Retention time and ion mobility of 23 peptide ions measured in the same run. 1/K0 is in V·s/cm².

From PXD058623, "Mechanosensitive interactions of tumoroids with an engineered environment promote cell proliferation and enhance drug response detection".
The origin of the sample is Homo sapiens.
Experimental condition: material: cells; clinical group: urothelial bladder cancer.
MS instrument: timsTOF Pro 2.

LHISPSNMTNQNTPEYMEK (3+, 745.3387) RT 19.4 min; 1/K0 = 0.896
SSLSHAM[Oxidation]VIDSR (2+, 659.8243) RT 7.9 min; 1/K0 = 0.932
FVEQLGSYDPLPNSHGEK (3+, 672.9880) RT 24.1 min; 1/K0 = 0.822
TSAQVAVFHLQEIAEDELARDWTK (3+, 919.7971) RT 40.0 min; 1/K0 = 1.101
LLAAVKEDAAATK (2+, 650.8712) RT 9.8 min; 1/K0 = 0.959
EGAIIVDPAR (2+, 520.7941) RT 17.7 min; 1/K0 = 0.814
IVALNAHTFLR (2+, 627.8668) RT 25.0 min; 1/K0 = 0.952
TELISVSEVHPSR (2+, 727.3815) RT 18.7 min; 1/K0 = 1.005
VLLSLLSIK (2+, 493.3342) RT 37.1 min; 1/K0 = 0.824
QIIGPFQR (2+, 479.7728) RT 21.8 min; 1/K0 = 0.788
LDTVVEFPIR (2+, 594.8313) RT 32.4 min; 1/K0 = 0.859
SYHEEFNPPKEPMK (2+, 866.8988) RT 11.0 min; 1/K0 = 1.043
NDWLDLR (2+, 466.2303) RT 29.3 min; 1/K0 = 0.790
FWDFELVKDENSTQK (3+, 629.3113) RT 31.2 min; 1/K0 = 0.891
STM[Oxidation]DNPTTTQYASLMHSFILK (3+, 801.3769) RT 35.1 min; 1/K0 = 0.982
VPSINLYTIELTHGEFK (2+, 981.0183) RT 34.7 min; 1/K0 = 1.188
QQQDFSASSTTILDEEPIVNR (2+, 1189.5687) RT 30.1 min; 1/K0 = 1.214
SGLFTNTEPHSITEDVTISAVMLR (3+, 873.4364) RT 36.9 min; 1/K0 = 1.047
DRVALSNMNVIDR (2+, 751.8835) RT 21.5 min; 1/K0 = 0.979
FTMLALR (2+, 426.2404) RT 29.5 min; 1/K0 = 0.758
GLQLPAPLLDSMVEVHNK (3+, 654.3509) RT 37.4 min; 1/K0 = 0.926
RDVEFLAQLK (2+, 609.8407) RT 24.0 min; 1/K0 = 0.912
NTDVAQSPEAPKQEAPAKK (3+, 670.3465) RT 5.1 min; 1/K0 = 0.834